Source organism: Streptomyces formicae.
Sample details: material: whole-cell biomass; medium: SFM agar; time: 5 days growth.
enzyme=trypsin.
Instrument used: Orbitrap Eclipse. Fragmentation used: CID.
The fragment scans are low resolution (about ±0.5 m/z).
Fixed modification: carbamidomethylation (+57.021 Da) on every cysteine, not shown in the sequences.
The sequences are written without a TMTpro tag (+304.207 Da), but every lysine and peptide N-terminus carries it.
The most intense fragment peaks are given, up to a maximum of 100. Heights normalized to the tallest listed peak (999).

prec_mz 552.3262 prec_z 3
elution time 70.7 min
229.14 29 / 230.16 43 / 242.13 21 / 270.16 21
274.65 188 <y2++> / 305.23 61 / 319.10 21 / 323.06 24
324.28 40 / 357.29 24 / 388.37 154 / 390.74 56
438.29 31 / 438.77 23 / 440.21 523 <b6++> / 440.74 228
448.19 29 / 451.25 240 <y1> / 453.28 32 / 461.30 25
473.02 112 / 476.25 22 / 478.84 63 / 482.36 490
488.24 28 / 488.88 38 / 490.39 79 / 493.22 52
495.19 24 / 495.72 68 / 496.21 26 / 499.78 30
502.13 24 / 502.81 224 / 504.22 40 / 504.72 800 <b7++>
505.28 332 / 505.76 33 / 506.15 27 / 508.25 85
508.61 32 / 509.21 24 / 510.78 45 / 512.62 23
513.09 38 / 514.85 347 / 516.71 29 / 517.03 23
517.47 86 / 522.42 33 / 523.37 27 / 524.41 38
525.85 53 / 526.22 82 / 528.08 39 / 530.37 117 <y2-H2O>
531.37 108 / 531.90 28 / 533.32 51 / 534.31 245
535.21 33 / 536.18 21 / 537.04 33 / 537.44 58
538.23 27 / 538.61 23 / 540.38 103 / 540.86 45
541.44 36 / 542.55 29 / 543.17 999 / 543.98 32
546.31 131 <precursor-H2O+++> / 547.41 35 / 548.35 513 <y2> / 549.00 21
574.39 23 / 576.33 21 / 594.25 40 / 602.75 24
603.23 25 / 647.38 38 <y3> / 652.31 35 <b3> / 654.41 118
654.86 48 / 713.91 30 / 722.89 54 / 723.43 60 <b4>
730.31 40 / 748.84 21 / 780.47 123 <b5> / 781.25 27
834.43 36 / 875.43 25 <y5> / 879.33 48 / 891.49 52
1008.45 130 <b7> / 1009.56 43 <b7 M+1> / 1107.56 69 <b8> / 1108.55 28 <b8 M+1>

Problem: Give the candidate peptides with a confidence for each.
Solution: AFEAGVEVPK
Estimated probability: 99%
Next best: none

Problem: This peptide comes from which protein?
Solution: Amidase (KY5_2970, A0A291Q8V3), residues 385 to 394.

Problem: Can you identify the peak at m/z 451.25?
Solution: m/z 451.25 is assigned as y1, that is, the last residue (K), charge 1+.

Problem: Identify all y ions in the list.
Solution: y1, y2, y3 and y5.